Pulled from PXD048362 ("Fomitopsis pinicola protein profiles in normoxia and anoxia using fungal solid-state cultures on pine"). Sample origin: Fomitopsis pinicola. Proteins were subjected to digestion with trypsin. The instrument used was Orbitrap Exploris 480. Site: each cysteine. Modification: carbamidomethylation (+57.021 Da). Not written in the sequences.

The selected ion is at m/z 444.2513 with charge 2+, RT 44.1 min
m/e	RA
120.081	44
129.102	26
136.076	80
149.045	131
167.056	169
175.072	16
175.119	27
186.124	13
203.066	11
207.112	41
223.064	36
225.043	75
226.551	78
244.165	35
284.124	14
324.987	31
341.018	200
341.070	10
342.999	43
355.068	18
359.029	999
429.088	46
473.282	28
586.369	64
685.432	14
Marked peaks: a2 at 175.072, y1 at 175.119, b2 at 203.066, b3-H2O at 284.124, y4 at 473.282, y5 at 586.369, y6 at 685.432
Best match: DSVLNIAR, 80%; DSVVSPKR, 10%
Another sequence also explains some of the peaks.